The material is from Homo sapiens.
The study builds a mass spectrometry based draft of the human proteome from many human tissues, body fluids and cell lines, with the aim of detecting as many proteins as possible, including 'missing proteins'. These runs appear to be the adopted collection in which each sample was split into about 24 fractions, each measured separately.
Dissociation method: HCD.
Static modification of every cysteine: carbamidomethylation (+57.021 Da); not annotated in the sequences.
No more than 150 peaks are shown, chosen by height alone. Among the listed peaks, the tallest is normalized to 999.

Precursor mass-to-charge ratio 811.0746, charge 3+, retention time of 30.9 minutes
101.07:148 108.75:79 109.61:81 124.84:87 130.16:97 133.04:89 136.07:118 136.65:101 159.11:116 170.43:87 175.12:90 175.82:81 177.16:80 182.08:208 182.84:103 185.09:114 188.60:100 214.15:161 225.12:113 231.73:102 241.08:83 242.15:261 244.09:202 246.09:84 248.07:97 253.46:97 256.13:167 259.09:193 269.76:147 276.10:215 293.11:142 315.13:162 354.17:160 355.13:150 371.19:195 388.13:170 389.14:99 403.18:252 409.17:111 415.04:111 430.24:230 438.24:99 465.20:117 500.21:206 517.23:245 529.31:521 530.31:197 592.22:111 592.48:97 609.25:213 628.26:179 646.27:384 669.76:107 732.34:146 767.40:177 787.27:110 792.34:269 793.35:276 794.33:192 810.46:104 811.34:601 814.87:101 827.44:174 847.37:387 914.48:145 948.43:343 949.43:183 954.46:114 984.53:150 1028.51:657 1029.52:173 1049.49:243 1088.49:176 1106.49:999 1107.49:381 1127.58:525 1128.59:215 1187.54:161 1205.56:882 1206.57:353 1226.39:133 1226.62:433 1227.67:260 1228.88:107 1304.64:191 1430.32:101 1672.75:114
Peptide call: RVSSVPSNSNVVVGTTN[+0.9840]ACAPSAR (99%)
Modified residues: deamidation on N17 | Elemental formula: C98H167N33O37S | Calculated monoisotopic mass: 2430.1921 Da | Precursor error: +4.0 ppm | Bond coverage: 13 of 23 | From protein: Keratin, type II cuticular Hb6 (KRT86, O43790) | Residues: 452-475 | Taxon: Homo sapiens | Precursor neutral mass: 2430.202 Da | Stretches of unproven order: R1-S4, P6-N8, A18-A23
Peak identities:
ion	m/z
Imm-C(cam)	133.04
y_1	175.12
internal APS	256.13
internal SSVP	371.19
b_4	430.24
internal PSNSN	500.21
b_5	529.31
b_5 M+1	530.31
y_7	732.34
b_8	827.44
y_8	847.37
b_9	914.48
y_9	948.43
y_9 M+1	949.43
b_10	1028.51
b_10 M+1	1029.52
y_10	1049.49
y_11-H2O	1088.49
y_11	1106.49
y_11 M+1	1107.49
b_11	1127.58
b_11 M+1	1128.59
y_12-H2O	1187.54
y_12	1205.56
y_13	1304.64